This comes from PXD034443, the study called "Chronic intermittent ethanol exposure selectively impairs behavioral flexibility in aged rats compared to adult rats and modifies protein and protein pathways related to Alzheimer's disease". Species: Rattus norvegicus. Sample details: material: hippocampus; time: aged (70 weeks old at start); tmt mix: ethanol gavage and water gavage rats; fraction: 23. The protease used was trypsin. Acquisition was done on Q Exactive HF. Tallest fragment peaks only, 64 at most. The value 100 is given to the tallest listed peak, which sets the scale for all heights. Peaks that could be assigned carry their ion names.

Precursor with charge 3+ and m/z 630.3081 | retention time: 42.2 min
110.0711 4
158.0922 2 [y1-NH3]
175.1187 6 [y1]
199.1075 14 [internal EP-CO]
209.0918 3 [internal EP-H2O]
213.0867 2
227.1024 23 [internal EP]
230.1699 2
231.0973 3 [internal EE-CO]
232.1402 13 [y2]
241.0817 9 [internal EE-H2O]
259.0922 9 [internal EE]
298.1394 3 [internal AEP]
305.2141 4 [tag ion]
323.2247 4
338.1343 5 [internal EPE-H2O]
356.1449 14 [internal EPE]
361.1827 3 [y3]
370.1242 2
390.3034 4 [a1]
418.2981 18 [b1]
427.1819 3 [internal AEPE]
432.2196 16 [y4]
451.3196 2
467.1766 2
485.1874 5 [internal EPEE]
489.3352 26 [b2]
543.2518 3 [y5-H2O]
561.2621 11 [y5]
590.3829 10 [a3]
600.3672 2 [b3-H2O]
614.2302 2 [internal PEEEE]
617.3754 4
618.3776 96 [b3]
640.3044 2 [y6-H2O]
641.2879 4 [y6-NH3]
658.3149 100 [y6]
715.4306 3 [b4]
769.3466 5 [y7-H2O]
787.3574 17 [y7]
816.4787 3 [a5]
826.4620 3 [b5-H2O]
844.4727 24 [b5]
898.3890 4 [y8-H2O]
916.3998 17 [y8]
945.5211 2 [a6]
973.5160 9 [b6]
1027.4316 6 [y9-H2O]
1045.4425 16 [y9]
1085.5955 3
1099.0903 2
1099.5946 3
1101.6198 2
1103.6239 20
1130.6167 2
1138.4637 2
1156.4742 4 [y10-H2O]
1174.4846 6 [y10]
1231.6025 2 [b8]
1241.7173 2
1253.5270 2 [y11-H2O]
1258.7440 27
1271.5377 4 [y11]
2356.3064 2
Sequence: [+304.2071]-LAEPEEEEPEAEGR (prob. 0.99)
Modifications: a TMTpro tag on the N-terminus
Molecular formula: C73[13C]7H126N18[15N]2O32
Error: +0.1 ppm
Bonds covered: 13 of 13
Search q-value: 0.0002
Protein: Matrix remodeling associated 7 (Mxra7, A0ABK0M2I8)
Species: Rattus norvegicus